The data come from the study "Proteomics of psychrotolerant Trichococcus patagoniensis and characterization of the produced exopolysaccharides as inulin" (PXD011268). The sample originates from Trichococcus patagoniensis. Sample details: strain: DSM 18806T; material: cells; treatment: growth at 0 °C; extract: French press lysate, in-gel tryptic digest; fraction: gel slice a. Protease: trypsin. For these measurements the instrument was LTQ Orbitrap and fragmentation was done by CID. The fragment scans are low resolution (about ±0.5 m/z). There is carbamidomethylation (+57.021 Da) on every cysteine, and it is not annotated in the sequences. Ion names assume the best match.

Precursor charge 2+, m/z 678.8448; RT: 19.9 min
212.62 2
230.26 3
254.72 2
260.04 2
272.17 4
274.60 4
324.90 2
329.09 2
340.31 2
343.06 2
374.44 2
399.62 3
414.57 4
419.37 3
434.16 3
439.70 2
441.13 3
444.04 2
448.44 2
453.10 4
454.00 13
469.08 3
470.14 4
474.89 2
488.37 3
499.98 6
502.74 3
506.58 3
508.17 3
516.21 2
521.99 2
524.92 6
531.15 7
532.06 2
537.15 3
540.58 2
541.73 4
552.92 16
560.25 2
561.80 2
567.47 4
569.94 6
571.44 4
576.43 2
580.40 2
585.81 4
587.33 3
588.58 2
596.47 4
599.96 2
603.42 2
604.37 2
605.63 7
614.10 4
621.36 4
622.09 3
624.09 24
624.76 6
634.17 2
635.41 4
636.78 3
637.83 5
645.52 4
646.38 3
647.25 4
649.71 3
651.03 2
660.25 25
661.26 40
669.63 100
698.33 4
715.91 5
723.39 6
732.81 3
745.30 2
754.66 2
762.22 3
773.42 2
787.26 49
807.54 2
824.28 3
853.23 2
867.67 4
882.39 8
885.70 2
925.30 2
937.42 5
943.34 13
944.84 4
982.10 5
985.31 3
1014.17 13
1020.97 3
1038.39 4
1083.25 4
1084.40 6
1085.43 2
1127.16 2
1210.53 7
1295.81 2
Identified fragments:
  343.06 b3
  453.10 b5-H2O
  454.00 b5-NH3
  624.09 y6
  669.63 p-H2O++
  787.26 y7
  943.34 y9
  1014.17 y10
  1038.39 b10
Top candidate: QTIAGVYGTM[+15.9949]TAK
Certainty: 99%
PTMs: oxidation on M10
Formula: C58H97N15O20S
Calculated monoisotopic mass: 1355.6755 Da
Share of listed intensity explained: 38%
Backbone bonds with an ion: 5 of 12
Protein match: DNA mismatch repair protein MutL (mutL, A0A2T5ILH6)
Location: 206-218
Organism: Trichococcus patagoniensis
Order not fixed by the main ion series: Q1-I3, G5-V6, G8-M10, T11-K13